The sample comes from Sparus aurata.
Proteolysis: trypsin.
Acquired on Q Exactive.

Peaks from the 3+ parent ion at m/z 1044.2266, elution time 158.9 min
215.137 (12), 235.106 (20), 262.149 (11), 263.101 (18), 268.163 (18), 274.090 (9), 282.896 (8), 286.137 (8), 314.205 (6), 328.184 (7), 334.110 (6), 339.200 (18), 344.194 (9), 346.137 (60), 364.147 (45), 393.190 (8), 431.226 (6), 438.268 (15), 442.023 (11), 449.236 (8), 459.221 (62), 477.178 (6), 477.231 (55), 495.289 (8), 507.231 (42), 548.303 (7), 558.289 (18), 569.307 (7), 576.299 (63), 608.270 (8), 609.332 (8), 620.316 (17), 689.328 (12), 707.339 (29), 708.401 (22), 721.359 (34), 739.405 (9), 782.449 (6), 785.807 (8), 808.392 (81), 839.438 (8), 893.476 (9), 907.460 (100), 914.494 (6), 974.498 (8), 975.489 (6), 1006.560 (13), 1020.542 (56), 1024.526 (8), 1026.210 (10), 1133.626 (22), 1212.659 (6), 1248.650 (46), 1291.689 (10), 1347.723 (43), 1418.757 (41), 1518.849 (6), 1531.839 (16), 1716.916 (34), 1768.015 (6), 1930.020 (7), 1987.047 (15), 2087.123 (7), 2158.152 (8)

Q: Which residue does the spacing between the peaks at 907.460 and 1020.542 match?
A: Observed difference: 113.082. Matching residue: leucine or isoleucine (L/I). Residue mass: 113.084.

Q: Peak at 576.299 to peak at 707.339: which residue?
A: The observed gap, 131.040, agrees with the residue mass of methionine (M), 131.040.

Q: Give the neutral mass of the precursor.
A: Subtract 1.00728 from the m/z and multiply the result by 3: 3129.658 Da.

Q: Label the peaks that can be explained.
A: 262.15 is y2 +SR, 393.19 is y3 +M, 507.23 is y4 +N, 620.32 is y5 +L, 721.36 is y6 +T, 808.39 is y7 +S, 907.46 is y8 +V, 1020.54 is y9 +I, 1133.63 is y10 +L, 1248.65 is y11 +D, 1347.72 is y12 +V, 1418.76 is y13 +A, 1531.84 is y14 +L, 1716.92 is y16 +GQ, 1930.02 is y18 +NV, 1987.05 is y19 +G, 1212.66 is y24²⁺, 263.10 is b2 +DF, 364.15 is b3 +T, 477.23 is b4 +L, 576.30 is b5 +V, 707.34 is b6 +M, 974.50 is b9 +PAV, 346.14 is b3-H2O, 459.22 is b4-H2O, 558.29 is b5-H2O, 689.33 is b6-H2O, 235.11 is a2, 449.24 is a4, 548.30 is a5, 215.14 is int. TL, 268.16 is int. PAV, 286.14 is int. AVD, 314.21 is int. TLV, 328.18 is int. VDL, 339.20 is int. PAVA, 438.27 is int. PAVAV, 495.29 is int. PAVAVG

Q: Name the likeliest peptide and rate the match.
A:
- DFTLVMPAVAVGNVGQLAVDLIVSTLNMSR 99%

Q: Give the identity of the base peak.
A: m/z 907.460 represents y8, namely the last 8 residues (VSTLNMSR), charge 1+.